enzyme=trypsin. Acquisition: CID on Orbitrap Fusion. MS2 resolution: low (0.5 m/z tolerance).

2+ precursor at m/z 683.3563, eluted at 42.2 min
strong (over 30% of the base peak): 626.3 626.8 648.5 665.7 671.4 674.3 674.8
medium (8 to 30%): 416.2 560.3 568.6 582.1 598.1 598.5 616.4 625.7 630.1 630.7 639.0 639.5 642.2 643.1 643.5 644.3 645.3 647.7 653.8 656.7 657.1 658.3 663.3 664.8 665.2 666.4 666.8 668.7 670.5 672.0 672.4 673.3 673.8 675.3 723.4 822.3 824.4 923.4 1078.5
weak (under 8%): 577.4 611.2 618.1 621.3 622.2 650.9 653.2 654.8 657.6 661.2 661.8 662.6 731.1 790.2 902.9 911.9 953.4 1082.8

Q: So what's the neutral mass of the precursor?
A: 1364.698 Da, the result of (m/z minus 1.00728) times 2.

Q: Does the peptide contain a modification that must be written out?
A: The answer is no.

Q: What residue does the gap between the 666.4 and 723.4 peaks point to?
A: Gap 57.0: glycine (G), residue mass 57.0.

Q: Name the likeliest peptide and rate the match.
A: AVIEETGSYQLR
Estimated confidence: 99%

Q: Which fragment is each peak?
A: 416.2 is y3 | 666.4 is y5 | 723.4 is y6 | 824.4 is y7 | 953.4 is y8 | 598.5 is y10++ | 643.5 is b6 | 1078.5 is b10 | 674.3 is precursor-H2O++